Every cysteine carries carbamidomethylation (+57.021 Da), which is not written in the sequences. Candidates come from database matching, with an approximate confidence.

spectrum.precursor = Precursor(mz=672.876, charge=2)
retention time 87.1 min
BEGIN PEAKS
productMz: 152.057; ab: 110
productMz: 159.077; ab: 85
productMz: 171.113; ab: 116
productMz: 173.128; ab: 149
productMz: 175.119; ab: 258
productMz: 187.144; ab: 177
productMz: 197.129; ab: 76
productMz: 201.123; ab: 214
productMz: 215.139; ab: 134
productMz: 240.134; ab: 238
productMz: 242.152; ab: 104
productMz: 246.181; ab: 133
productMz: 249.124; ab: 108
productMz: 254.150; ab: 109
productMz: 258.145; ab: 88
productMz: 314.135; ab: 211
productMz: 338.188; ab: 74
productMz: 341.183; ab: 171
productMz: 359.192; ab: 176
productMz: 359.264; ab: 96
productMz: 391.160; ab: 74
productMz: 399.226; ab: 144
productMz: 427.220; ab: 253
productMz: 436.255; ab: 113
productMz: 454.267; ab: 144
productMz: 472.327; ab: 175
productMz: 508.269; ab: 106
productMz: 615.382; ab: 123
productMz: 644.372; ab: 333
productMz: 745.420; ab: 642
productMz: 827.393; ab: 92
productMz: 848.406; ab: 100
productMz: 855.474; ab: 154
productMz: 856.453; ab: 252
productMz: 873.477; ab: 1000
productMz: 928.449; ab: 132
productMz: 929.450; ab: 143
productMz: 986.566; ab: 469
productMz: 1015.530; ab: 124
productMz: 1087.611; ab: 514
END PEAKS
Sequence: GTVTLQTGDAIIR, very high, 99%
PTMs: none | Elemental formula: C57H101N17O20 | Calculated mass: 1343.7409 Da | Cleavages seen: 8 of 12 | Species: Aquifex aeolicus
Fragment matches: 175.119 -> y1, 472.327 -> y4, 644.372 -> y6, 745.420 -> y7, 873.477 -> y8, 986.566 -> y9, 1087.611 -> y10, 159.077 -> b2, 258.145 -> b3, 359.192 -> b4, 855.474 -> y8-H2O, 856.453 -> y8-NH3, 240.134 -> b3-H2O, 341.183 -> b4-H2O, 454.267 -> b5-H2O, 173.128 -> int TV-CO, 187.144 -> int TL-CO, 197.129 -> int TL-H2O, 201.123 -> int TV, 215.139 -> int TL, 242.152 -> int LQ

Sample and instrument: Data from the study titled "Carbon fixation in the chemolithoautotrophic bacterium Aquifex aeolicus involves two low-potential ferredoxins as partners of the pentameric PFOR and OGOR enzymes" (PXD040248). This sample is of Aquifex aeolicus origin. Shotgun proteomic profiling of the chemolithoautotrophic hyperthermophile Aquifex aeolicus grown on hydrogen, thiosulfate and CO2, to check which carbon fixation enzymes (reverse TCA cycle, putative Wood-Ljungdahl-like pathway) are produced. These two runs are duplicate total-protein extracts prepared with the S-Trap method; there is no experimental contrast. The protein sample was treated with trypsin for digestion. Spectra were acquired by HCD fragmentation; the instrument was Q Exactive.